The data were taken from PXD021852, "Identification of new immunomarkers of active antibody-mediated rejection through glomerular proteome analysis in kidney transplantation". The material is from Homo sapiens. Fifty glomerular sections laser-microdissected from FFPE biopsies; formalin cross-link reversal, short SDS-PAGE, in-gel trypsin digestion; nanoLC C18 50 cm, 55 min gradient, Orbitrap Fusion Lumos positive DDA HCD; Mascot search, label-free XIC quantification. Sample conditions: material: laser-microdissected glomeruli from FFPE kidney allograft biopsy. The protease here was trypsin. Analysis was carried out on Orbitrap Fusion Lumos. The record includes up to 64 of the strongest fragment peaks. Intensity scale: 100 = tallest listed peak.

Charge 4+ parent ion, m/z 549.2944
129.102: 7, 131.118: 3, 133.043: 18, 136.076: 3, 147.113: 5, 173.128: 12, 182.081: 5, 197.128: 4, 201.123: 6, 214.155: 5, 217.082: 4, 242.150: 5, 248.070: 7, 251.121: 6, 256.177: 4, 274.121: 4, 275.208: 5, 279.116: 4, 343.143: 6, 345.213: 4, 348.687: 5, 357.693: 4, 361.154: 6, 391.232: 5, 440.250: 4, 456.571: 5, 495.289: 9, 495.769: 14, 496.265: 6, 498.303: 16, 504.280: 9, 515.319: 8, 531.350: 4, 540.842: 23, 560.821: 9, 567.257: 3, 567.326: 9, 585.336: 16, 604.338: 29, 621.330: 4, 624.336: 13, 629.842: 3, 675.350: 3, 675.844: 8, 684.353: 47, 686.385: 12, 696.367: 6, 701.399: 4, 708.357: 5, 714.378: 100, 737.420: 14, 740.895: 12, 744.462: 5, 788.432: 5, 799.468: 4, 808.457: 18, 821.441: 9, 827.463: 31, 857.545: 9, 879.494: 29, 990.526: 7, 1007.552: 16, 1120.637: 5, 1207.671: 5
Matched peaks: 129.102 = y1-H2O+, 133.043 = Imm-C(cam), 136.076 = Imm-Y, 147.113 = y1+, 173.128 = int. SL-CO, 201.123 = int. SL, 214.155 = int. LQ-CO, 217.082 = int. ES, 242.150 = int. LQ, 248.070 = int. C[+57.0215]S, 256.177 = b2+, 274.121 = int. LC[+57.0215], 275.208 = y2+, 343.143 = int. LC[+57.0215]S-H2O, 348.687 = b6-H2O++, 357.693 = b6++, 361.154 = int. LC[+57.0215]S, 440.250 = y8++, 456.571 = y12+++, 495.289 = y4+, 495.769 = y9-NH3++, 498.303 = b4+, 504.280 = y9++, 560.821 = y10++, 567.326 = b5-H2O+, 585.336 = b5+, 604.338 = y11++, 624.336 = y5+, 675.350 = y12-H2O++, 675.844 = y12-NH3++, 684.353 = y12++, 686.385 = a6+, 696.367 = b6-H2O+, 714.378 = b6+, 737.420 = y6+, 740.895 = y13++, 799.468 = a7+, 808.457 = y7+, 827.463 = b7+, 879.494 = y8+, 990.526 = y9-NH3+, 1007.552 = y9+, 1120.637 = y10+, 1207.671 = y11+
Candidate peptides:
1) VRLESELC[+57.0215]SLQAALEGYKK, probability 99%
PTMs: carbamidomethylation on C8; Molecular formula: C95H160N26O31S; Calculated monoisotopic mass: 2193.1464 Da; Precursor mass error: +1.0 ppm; Cleavages seen: 15 of 18; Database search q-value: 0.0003; Protein match: Keratin, type II cuticular Hb2 (KRT82, Q9NSB4); Protein positions: 188-206; Order not fixed by the main ion series: V1-R2, L3-E4, G16-Y17